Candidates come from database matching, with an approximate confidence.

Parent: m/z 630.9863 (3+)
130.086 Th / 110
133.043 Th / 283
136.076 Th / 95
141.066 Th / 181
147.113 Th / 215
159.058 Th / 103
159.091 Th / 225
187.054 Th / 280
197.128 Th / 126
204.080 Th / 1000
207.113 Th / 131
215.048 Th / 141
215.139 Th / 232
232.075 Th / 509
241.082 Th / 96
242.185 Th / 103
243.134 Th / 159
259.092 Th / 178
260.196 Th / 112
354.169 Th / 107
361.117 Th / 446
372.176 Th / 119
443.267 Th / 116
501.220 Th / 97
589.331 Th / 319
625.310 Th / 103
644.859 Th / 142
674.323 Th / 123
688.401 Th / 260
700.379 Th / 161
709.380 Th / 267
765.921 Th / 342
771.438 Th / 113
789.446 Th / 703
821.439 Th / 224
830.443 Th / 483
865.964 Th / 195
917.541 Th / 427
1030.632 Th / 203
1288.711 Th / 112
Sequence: C(+57.02)AELEEELKTVTNNLK
Conf.: 99%
Could also be: nothing close
Mods: carbamidomethylation on C1; Molecular formula: C79H135N21O30S; Monoisotopic mass: 1889.9404 Da; Bonds covered: 12 of 15; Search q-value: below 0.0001; Protein match: Tropomyosin alpha-1 chain (Tpm1, P58771); Protein positions: 190-205; Organism: Mus musculus; Precursor neutral mass: 1889.937 Da
Labelled peaks:
130.086 Th / 110 "y1-NH3"
133.043 Th / 283 "a1"
136.076 Th / 95 "none"
141.066 Th / 181 "none"
147.113 Th / 215 "y1"
159.058 Th / 103 "none"
159.091 Th / 225 "none"
187.054 Th / 280 "none"
197.128 Th / 126 "none"
204.080 Th / 1000 "a2"
207.113 Th / 131 "none"
215.048 Th / 141 "none"
215.139 Th / 232 "int EL-CO"
232.075 Th / 509 "b2"
241.082 Th / 96 "int EE-H2O"
242.185 Th / 103 "y2-H2O"
243.134 Th / 159 "int EL"
259.092 Th / 178 "int EE"
260.196 Th / 112 "y2"
354.169 Th / 107 "none"
361.117 Th / 446 "b3"
372.176 Th / 119 "int ELE"
443.267 Th / 116 "none"
501.220 Th / 97 "int ELEE"
589.331 Th / 319 "y5"
625.310 Th / 103 "precursor-NH3^3"
644.859 Th / 142 "y11^2"
674.323 Th / 123 "none"
688.401 Th / 260 "y6"
700.379 Th / 161 "y12-H2O^2"
709.380 Th / 267 "y12^2"
765.921 Th / 342 "y13^2"
771.438 Th / 113 "y7-H2O"
789.446 Th / 703 "y7"
821.439 Th / 224 "y14-H2O^2"
830.443 Th / 483 "y14^2"
865.964 Th / 195 "y15^2"
917.541 Th / 427 "y8"
1030.632 Th / 203 "y9"
1288.711 Th / 112 "y11"

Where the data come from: Organism: Mus musculus. The digestion used trypsin. Spectra were acquired by HCD fragmentation; the instrument was Q Exactive HF.